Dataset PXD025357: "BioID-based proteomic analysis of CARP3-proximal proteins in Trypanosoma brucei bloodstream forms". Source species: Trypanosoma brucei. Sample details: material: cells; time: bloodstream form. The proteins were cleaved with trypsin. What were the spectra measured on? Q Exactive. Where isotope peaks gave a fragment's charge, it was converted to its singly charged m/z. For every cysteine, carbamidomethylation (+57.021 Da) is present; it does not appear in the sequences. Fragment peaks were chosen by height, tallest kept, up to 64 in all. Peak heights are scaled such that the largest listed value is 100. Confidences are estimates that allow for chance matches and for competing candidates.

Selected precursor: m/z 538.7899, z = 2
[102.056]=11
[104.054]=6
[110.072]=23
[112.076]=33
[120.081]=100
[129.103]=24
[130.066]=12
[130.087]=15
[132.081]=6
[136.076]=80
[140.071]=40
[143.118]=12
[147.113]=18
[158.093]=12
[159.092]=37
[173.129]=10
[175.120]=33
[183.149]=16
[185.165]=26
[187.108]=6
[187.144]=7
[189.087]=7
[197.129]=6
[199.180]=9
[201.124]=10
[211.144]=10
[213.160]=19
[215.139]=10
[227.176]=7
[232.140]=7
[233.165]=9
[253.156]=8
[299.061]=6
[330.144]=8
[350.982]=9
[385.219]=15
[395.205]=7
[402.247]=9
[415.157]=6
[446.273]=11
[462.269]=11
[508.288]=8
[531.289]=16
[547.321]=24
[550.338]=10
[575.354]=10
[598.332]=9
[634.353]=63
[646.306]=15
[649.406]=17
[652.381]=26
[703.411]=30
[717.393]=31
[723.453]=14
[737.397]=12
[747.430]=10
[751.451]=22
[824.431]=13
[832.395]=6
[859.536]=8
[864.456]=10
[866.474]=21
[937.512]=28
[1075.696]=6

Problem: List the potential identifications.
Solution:
1. (pyro)-QAFLSTGLTR: confident, 99%

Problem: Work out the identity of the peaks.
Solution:
ion	m/z
y(1)	175.120
y(4)	446.273
y(5)	547.321
y(6)	634.353
y(7)	747.430
b(3)	330.144
y(1)-NH3	158.093
imm. F	120.081

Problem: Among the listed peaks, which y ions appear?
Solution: y1, y4, y5, y6 and y7.

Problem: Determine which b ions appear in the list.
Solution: b3.